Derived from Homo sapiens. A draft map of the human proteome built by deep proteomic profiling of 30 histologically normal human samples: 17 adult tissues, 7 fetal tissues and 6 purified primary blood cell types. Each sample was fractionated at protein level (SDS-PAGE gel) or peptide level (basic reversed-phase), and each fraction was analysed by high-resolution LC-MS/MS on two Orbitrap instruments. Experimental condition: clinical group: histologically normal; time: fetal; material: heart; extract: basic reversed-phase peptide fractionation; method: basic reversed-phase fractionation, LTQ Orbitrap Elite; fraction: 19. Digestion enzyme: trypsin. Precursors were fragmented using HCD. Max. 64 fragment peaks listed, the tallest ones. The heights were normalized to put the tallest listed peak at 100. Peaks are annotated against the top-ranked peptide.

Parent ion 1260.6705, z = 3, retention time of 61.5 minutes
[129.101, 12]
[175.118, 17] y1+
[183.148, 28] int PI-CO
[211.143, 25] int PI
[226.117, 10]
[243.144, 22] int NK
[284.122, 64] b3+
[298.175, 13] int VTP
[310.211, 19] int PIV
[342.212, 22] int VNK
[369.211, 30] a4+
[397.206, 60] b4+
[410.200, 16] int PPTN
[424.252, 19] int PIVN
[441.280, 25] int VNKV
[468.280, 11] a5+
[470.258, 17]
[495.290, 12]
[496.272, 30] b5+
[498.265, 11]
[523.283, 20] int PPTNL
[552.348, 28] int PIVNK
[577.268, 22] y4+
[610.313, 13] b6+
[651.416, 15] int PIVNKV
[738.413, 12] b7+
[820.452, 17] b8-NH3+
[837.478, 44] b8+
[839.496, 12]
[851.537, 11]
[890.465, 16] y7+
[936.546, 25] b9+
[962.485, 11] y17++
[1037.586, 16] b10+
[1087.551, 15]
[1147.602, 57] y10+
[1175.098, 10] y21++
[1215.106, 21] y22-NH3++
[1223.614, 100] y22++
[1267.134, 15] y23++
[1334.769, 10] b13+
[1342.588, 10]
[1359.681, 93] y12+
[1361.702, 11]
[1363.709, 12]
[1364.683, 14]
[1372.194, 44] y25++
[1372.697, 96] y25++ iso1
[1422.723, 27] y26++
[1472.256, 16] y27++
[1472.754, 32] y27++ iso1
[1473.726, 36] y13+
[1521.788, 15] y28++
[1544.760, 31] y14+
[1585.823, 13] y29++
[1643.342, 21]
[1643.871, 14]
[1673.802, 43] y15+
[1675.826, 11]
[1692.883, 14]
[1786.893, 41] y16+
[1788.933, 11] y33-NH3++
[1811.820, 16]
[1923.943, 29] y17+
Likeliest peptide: DAPIVNKVVTPLSPPTNLHLEANPDTGVLTVSWER (99%)
Calculated monoisotopic mass: 3778.9894 Da; Mass error: +0.1 ppm; Backbone bonds with an ion: 21 of 34; Source protein: Fibronectin (FN1, P02751); Location: 1163-1197; Species: Homo sapiens